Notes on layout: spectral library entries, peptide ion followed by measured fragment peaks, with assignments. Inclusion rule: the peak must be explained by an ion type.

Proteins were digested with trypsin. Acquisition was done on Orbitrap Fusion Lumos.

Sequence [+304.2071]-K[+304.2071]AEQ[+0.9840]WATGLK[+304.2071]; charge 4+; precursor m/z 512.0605
305.214	127	whole tag
369.263	35	b1 2+
404.780	57	b2 2+
451.319	999	y1
469.302	158	b3 2+
533.823	604	b4 2+
621.425	135	y3
626.862	265	b5 2+
662.380	116	b6 2+
722.471	58	y4
741.416	48	b8 2+
How sure: 99%

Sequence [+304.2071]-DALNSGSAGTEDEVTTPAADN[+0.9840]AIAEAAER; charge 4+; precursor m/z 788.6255
141.102	99	int. PA-CO
169.096	188	int. PA
175.118	122	y1
202.082	55	int. NS
240.134	120	int. PAA
245.076	137	int. ED
272.123	46	int. AEA
302.098	59	int. ADN[+0.9840]
305.215	62	whole tag
344.144	59	int. DEV
355.161	192	int. PAAD
374.118	75	int. EDE
375.197	85	y3
420.240	213	b1
446.234	297	y4
470.187	159	int. PAADN[+0.9840]
491.278	557	b2
541.224	139	int. PAADN[+0.9840]A
575.277	319	y5
576.364	97	a3
604.362	810	b3
646.314	999	y6
650.312	233	y13 2+
718.403	548	b4
759.401	401	y7
805.436	144	b5
830.435	300	y8
862.457	180	b6
931.484	150	b7-H2O
945.462	278	y9
949.493	292	b7
1002.517	106	b8-H2O
1020.529	243	b8
1060.489	250	y10
1077.554	94	b9
1131.525	316	y11
1202.560	196	y12
1299.614	830	y13
1307.640	45	b11
1400.658	107	y14
1501.720	108	y15
How sure: 99%

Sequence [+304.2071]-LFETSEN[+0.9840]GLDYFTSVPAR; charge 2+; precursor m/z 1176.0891
175.118	92	y1
246.154	22	y2
305.213	141	whole tag
326.181	186	y3-NH3
343.208	270	y3
390.302	248	a1
401.164	30	int. N[+0.9840]GLD
418.298	613	b1
442.276	85	y4
529.306	76	y5
537.369	52	a2
565.365	231	b2
630.353	69	y6
666.412	62	a3
694.407	266	b3
767.456	21	a4
777.424	66	y7
795.455	123	b4
864.473	26	b5-H2O
882.489	46	b5
922.477	20	y8-H2O
940.486	598	y8
983.528	44	a6
993.519	36	b6-H2O
1011.528	174	b6
1055.512	65	y9
1126.555	274	b7
1167.581	200	precursor-NH3 2+
1207.610	32	y11-H2O
1208.608	33	y11-H2O iso1
1225.617	869	y11
1226.620	999	y11 iso1
1296.651	66	b9
1322.631	69	y12-H2O
1323.627	98	y12-NH3
1340.645	182	y12
1341.645	240	y12 iso1
1411.684	89	b10
1412.689	112	b10 iso1
1469.678	36	y13
1470.690	53	y13 iso1
1556.705	60	y14
1557.725	105	b11-NH3
1657.766	75	y15
1786.797	47	y16
1787.809	93	y16 iso1
1933.886	77	y17
How sure: 99%